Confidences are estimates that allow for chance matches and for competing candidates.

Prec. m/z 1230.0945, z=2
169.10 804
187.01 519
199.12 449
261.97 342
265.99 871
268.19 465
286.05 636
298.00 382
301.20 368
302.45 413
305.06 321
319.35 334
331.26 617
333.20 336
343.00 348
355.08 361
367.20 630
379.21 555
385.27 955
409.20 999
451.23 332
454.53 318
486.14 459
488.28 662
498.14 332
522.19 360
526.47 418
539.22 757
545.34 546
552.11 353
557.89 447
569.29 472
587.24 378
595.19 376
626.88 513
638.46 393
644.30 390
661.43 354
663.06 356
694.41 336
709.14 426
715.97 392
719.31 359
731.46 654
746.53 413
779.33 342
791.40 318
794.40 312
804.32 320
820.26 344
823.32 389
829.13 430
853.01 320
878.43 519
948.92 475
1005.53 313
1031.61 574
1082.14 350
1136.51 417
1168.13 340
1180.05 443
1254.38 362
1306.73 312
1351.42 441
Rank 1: TPVSMAASFEDGLYMQSVVDAIK (confidence 0.99)
Modified residues: none | Chemical formula: C108H171N25O36S2 | Calculated mass: 2458.1760 Da | Intensity explained: 19% | Bonds covered: 8 of 22 | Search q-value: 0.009 | Order not fixed by the main ion series: T1-P2, V3-S4, M5-A6, A7-D11, G12-Q16, V19-D20, A21-K23
Fragment ions: 331.26 = y3+ | 545.34 = y5+ | 644.30 = y6+ | 731.46 = y7+ | 199.12 = b2+ | 385.27 = b4+ | 587.24 = b6+ | 1136.51 = b11+ | 367.20 = b4-H2O+ | 569.29 = b6-H2O+

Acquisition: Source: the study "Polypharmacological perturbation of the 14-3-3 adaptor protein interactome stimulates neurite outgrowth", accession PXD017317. The sample was prepared from Rattus norvegicus. Sample details: material: cortical neuron lysate; time: 7 days in vitro; extract: GST-14-3-3 epsilon pull-down. Digestion: trypsin. Instrument = Orbitrap Fusion. Expect fragment mass errors of up to 0.5 m/z.